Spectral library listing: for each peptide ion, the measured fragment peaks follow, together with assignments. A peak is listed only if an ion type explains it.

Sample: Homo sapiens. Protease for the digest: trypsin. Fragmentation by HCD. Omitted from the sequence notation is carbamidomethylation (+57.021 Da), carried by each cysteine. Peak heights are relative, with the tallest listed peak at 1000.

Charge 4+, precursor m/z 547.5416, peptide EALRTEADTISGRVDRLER
{173.092, 147} [a2]
{173.128, 272} [int IS-28]
{175.119, 334} [y1]
{201.087, 67} [b2]
{201.123, 73} [int IS]
{217.081, 54} [int DT]
{287.177, 285} [y4^2+]
{417.245, 76} [y3]
{434.581, 1000} [y11^3+]
{452.262, 79} [b4-18]
{492.277, 81} [y8-17^2+]
{496.603, 95} [y13^3+]
{515.284, 125} [y18^4+]
{515.533, 127} [y18^4+ 13C]
{535.299, 118} [y9-18^2+]
{535.790, 541} [y9-17^2+]
{543.040, 688} [p-18^4+]
{543.290, 734} [p-17^4+]
{544.303, 242} [y9^2+]
{553.313, 53} [b5-18]
{573.299, 159} [y15^3+]
{592.333, 161} [y10-17^2+]
{600.845, 68} [y10^2+]
{642.858, 118} [y11-17^2+]
{651.370, 82} [y11^2+]
{663.024, 69} [y17^3+]
{671.686, 62} [b18^3+]
{682.352, 113} [b6-18]
{686.705, 52} [y18^3+]
{700.366, 173} [b6]
{744.399, 127} [y13^2+]
{807.909, 95} [b15^2+]
{868.415, 149} [b8-18]
{886.426, 455} [b8]
{969.464, 82} [b9-18]
{987.475, 89} [b9]
Probability: 0.99

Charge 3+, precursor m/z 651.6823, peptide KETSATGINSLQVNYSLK
{129.103, 170} [y1-18]
{130.087, 56} [y1-17]
{147.113, 110} [y1]
{173.128, 94} [int SL-28]
{184.072, 94} [int NS-18]
{201.123, 62} [int SL]
{202.083, 111} [int NS]
{228.135, 61} [int IN]
{240.135, 73} [b2-18]
{242.150, 74} [int LQ]
{260.197, 84} [y2]
{278.114, 52} [int NY]
{297.156, 65} [int INS-18]
{315.168, 73} [int INS]
{329.165, 58} [b7-18^2+]
{347.229, 219} [y3]
{359.194, 57} [b3]
{417.230, 128} [y7-18^2+]
{443.227, 52} [int NSLQ]
{451.731, 59} [b9^2+]
{486.244, 329} [b10-18^2+]
{495.250, 266} [b10^2+]
{510.294, 187} [y4]
{517.262, 107} [b5]
{600.300, 63} [b6-18]
{607.310, 49} [y5-17]
{618.312, 101} [b6]
{624.336, 445} [y5]
{657.321, 109} [b7-18]
{675.332, 520} [b7]
{723.404, 715} [y6]
{760.424, 55} [a8]
{770.404, 90} [b8-18]
{788.416, 449} [b8]
{833.450, 120} [y7-18]
{834.438, 420} [y7-17]
{851.463, 1000} [y7]
{902.457, 191} [b9]
{964.548, 195} [y8]
{971.483, 256} [b10-18]
{989.492, 312} [b10]
{1051.581, 180} [y9]
{1102.577, 87} [b11]
{1148.606, 54} [y10-17]
{1165.620, 113} [y10]
Probability: 0.99